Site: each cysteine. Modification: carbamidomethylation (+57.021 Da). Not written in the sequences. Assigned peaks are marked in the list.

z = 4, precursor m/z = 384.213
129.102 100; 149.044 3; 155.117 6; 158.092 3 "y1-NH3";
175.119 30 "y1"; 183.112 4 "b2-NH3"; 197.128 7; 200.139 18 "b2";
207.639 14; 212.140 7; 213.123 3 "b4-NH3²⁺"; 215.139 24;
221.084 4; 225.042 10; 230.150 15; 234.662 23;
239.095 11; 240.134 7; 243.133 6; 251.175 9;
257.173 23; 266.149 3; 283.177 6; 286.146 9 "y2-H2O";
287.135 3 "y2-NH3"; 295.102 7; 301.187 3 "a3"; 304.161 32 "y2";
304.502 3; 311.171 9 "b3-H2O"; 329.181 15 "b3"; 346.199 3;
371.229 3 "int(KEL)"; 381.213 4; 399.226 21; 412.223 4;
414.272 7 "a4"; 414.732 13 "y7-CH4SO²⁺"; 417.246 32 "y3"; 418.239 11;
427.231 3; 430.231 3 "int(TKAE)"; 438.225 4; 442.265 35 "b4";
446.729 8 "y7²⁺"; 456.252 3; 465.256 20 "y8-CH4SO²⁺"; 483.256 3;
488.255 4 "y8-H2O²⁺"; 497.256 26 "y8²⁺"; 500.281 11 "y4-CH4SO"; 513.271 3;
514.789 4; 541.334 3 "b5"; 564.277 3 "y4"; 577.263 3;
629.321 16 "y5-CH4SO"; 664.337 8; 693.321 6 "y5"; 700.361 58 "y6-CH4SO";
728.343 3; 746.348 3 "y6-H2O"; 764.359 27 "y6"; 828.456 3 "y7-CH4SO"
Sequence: AKELVTKAEM[Oxidation]LER, probability 0.99
PTMs: oxidation on M10
Elemental formula: C65H116N18O22S
Theoretical neutral mass: 1532.8232 Da
Matched intensity: 53%
Taxon: Homo sapiens
Measured neutral mass: 1532.823 Da

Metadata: This sample is of Homo sapiens origin. Peptides were generated by digestion with trypsin. Method used for fragmentation: HCD.